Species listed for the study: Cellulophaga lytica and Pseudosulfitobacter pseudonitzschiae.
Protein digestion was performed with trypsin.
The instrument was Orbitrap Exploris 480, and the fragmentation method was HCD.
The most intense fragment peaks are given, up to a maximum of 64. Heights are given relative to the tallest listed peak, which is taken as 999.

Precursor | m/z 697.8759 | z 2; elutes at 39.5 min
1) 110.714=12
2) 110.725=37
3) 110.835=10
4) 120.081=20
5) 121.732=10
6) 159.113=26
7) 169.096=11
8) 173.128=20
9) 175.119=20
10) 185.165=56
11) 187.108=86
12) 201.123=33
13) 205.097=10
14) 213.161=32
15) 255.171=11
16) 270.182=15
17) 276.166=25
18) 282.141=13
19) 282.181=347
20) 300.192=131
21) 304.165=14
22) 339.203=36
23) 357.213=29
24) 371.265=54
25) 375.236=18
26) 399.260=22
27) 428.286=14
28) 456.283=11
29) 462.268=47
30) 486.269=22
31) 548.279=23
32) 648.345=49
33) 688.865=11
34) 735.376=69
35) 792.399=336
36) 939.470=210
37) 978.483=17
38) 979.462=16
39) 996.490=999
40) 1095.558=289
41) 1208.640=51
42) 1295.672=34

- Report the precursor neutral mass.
  1393.737 Da, obtained as 2 × (m/z − 1.00728).

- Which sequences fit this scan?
  VSLVGFGSWSVTR
ID confidence: 99%

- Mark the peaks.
  F immonium = 120.081 | a2 = 159.113 | b2-H2O = 169.096 | int(SL-CO) = 173.128 | y1 = 175.119 | int(LV-CO) = 185.165 | b2 = 187.108 | int(SL) = 201.123 | int(GF) = 205.097 | int(LV) = 213.161 | int(LVG) = 270.182 | y2 = 276.166 | b3-H2O = 282.181 | b3 = 300.192 | int(VGF) = 304.165 | int(SLVG) = 357.213 | a4 = 371.265 | y3 = 375.236 | b4 = 399.260 | a5 = 428.286 | b5 = 456.283 | y4 = 462.268 | y10++ = 548.279 | y5 = 648.345 | p-H2O++ = 688.865 | y6 = 735.376 | y7 = 792.399 | y8 = 939.470 | y9-H2O = 978.483 | y9-NH3 = 979.462 | y9 = 996.490 | y10 = 1095.558 | y11 = 1208.640 | y12 = 1295.672

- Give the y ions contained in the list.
  y1, y2, y3, y4, y5, y6, y7, y8, y9, y10, y11 and y12.